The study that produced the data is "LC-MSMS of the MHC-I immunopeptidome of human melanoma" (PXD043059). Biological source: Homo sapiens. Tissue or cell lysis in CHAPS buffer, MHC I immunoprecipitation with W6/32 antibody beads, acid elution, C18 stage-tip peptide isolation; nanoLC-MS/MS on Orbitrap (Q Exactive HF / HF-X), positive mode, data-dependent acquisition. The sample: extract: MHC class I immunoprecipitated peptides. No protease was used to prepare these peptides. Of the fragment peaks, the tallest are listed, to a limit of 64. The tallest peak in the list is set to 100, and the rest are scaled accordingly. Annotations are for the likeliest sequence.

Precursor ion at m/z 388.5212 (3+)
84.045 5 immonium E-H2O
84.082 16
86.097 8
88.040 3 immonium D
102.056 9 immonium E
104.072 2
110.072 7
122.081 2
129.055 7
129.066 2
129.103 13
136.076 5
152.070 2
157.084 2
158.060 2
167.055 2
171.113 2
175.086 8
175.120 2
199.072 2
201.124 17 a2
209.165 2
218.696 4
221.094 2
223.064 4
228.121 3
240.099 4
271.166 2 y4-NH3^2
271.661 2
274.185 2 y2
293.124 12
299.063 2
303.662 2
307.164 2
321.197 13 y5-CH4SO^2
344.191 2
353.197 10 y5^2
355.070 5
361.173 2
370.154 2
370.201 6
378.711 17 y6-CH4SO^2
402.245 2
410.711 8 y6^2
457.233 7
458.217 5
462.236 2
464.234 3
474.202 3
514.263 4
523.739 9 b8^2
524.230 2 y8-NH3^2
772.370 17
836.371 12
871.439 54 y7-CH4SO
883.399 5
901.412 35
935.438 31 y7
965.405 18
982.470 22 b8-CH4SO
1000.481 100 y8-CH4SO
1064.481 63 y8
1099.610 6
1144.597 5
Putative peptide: VEDDM[+15.9949]QRRV (prob. 99%)
Chemical formula: C45H78N16O18S | Theoretical neutral mass: 1162.5401 Da | Mass error: +1.5 ppm | Explained intensity: 58% | Bond coverage: 6 of 8 | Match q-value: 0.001 | Precursor neutral mass: 1162.542 Da